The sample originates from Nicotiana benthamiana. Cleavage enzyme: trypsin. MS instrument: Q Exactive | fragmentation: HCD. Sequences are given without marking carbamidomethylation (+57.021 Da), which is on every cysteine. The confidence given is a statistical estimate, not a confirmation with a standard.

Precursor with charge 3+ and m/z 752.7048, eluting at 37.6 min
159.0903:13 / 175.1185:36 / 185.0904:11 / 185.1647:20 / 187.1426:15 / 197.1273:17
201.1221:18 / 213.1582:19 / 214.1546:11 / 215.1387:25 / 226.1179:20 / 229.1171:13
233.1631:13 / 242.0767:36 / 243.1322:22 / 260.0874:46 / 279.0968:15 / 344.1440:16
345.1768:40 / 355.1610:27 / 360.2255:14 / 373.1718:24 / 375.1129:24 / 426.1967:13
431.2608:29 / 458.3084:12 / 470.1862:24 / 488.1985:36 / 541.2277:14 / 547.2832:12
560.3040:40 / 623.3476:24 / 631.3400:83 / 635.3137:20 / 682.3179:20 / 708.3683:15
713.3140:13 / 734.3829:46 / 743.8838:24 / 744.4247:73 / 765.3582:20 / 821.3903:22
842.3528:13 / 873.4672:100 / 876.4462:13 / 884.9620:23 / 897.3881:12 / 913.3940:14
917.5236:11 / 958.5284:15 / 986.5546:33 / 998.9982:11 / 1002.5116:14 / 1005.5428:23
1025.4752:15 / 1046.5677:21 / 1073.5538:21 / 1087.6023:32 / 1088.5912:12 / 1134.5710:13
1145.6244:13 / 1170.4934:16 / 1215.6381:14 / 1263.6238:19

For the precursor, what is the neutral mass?
A neutral mass of 2255.093 Da follows from (m/z − 1.00728) × 3.

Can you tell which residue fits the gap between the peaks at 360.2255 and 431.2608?
Measured gap 71.0353 versus residue mass 71.0371: a match to alanine (A).

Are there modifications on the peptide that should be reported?
None to report.

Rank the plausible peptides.
GSDIDPQEAQQTLELAEANVK (confidence 0.99)

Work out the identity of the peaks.
360.2255	y3
431.2608	y4
560.3040	y5
631.3400	y6
744.4247	y7
873.4672	y8
986.5546	y9
1087.6023	y10
884.9620	y16++
260.0874	b3
373.1718	b4
488.1985	b5
713.3140	b7
842.3528	b8
913.3940	b9
876.4462	y16-NH3++
242.0767	b3-H2O
355.1610	b4-H2O
470.1862	b5-H2O
345.1768	a4
187.1426	TL-CO internal
197.1273	TL-H2O internal
201.1221	DI-CO internal
215.1387	TL internal
226.1179	PQ internal
229.1171	DI internal
243.1322	LE internal
344.1440	DID internal
426.1967	PQEA internal
682.3179	PQEAQQ internal

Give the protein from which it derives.
ATP synthase epsilon chain, chloroplastic (atpE, Q3C1J6, Nicotiana sylvestris), residues 84 to 104.

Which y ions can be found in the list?
y3, y4, y5, y6, y7, y8, y9, y10 and y16.

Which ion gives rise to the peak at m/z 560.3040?
m/z 560.3040 is y5: the last 5 residues (EANVK), charge 1+.

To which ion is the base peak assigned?
At m/z 873.4672 the ion is y8, which denotes the last 8 residues (ELAEANVK), charge 1+.